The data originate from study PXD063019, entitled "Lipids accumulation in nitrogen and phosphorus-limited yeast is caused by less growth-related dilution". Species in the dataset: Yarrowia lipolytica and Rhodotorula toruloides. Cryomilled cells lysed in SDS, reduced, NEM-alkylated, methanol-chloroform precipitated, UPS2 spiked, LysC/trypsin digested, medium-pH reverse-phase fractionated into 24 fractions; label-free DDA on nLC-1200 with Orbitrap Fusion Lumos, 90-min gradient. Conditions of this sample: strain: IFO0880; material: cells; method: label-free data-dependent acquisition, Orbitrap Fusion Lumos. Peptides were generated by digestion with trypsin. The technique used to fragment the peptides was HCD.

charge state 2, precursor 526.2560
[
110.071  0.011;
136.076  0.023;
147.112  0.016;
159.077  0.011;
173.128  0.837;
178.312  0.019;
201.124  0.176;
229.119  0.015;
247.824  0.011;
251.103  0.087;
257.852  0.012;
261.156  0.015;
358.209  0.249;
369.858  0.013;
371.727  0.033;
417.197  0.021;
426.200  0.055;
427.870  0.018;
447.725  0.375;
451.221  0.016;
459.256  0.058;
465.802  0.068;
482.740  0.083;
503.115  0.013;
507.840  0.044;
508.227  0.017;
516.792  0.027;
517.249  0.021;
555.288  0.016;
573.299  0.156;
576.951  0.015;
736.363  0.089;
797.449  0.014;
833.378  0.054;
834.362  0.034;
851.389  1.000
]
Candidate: SLDYNTPGGK, very high, 99%
Modified residues: none
Calculated mass: 1050.4982 Da
Mass error: -0.7 ppm
Matched intensity: 78%
Bonds covered: 8 of 9
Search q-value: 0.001
Residues the ladder does not order: none
Fragment ions: immonium Y at 136.076, y1 at 147.112, a2 at 173.128, b2 at 201.124, internal LD at 229.119, y3 at 261.156, y4 at 358.209, y8-H2O(2+) at 417.197, y8(2+) at 426.200, y5 at 459.256, y9(2+) at 482.740, prec-H2O(2+) at 517.249, y6-H2O at 555.288, y6 at 573.299, y7 at 736.363, y8-H2O at 833.378, y8-NH3 at 834.362, y8 at 851.389